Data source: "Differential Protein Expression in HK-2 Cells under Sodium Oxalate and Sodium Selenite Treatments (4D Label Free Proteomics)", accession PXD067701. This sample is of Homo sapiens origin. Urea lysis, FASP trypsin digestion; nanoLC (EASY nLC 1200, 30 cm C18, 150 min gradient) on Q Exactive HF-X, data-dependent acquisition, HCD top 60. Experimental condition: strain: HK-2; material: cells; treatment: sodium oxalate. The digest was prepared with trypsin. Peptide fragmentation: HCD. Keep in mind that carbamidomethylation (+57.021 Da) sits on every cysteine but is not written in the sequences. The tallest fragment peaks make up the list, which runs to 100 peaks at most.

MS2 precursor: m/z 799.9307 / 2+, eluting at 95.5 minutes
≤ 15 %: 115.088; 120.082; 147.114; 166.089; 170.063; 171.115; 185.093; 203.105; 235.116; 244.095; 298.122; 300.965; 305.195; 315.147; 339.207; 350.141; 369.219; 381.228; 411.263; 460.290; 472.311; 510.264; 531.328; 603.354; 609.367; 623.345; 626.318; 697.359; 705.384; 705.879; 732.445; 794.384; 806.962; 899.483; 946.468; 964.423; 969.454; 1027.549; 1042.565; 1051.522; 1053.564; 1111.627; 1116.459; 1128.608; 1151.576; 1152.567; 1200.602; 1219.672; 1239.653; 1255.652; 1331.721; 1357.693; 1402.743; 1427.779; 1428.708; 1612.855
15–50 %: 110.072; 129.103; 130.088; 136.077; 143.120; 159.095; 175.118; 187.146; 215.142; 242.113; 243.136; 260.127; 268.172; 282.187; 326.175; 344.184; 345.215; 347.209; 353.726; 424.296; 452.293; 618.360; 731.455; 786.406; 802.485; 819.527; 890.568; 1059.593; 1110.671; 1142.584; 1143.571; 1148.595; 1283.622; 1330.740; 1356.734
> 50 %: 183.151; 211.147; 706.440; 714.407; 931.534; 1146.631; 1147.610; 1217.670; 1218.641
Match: LETIDQLYLEYAK [99%]
Precursor mass error: +14.3 ppm
Explained intensity: 19%
Backbone bonds with an ion: 10 of 12
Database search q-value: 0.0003
Protein's organism: Homo sapiens
Measured neutral mass: 1597.847 Da
Termini: one end was not made by the enzyme
Peak identities:
- 129.10: y1-H2O
- 130.09: y1-NH3
- 136.08: immonium Y
- 147.11: y1
- 215.14: a2
- 243.14: b2
- 326.18: b3-H2O
- 344.18: b3
- 510.26: y4
- 623.35: y5
- 786.41: y6
- 899.48: y7
- 1027.55: y8
- 1142.58: y9
- 1200.60: b10-H2O
- 1218.64: b10
- 1255.65: y10
- 1356.73: y11